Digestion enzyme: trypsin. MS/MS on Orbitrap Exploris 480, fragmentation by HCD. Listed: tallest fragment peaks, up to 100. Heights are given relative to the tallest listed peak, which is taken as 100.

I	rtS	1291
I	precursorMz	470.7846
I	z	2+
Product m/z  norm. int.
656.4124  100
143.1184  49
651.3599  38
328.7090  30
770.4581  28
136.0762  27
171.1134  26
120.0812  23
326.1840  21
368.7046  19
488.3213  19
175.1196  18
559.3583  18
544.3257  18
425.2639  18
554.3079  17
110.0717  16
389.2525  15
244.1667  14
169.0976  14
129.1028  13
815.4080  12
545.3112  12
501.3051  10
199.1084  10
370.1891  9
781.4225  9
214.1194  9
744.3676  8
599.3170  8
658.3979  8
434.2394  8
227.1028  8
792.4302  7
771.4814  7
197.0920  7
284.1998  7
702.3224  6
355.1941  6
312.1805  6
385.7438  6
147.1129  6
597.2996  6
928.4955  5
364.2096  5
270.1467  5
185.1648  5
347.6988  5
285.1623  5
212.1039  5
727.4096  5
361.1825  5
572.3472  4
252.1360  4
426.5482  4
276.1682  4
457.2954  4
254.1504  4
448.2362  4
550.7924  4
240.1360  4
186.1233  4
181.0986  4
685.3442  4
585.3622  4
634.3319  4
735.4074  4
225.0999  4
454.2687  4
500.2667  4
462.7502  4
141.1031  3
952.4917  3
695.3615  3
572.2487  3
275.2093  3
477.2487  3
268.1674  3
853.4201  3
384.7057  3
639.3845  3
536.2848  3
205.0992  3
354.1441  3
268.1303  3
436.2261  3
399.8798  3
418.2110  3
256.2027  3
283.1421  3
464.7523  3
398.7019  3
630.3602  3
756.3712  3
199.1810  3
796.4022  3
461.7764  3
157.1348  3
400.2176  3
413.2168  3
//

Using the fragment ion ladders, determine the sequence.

Precursor record: m/z 470.7846 | charge 2+ | neutral mass 939.555 Da.

y ladder from the C-terminus, baseline water + proton = 19.018:
y1 175.1196: +156.1018 = R
y2 276.1682: +101.0486 = T
y3 389.2525: +113.0843 = L/I
y4 488.3213: +99.0688 = V
y5 559.3583: +71.0370 = A
y6 656.4124: +97.0541 = P
y7 770.4581: +114.0457 = N
From the last y ion to the intact peptide (MH+): 170.10 = perhaps A + V, or G + L/I (order unknown)

These singly charged ions give only part of the sequence: (170.10 Da)NPAVLTR. Read L as L or I.

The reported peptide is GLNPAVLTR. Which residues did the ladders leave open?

The gap of 170.10 is GL, calculated 170.106.
Total: 939.550 Da calculated, 939.555 Da from the precursor.

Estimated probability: 0.99
Peak annotations:
mz,ion
143.1184,a2
171.1134,b2
175.1196,y1
268.1303,b3-NH3
268.1674,internal-PAV
276.1682,y2
283.1421,internal-NPA
284.1998,internal-AVL
328.7090,y6++
389.2525,y3
461.7764,parent-H2O++
488.3213,y4
559.3583,y5
639.3845,y6-NH3
656.4124,y6
770.4581,y7
Another precursor seems to contribute: VNPTALAFSHEPK (3+, m/z 470.92): y1 147.1129, b2 214.1194, y2 244.1667, y5 597.2996, y6 744.3676, y7 815.4080, y8 928.4955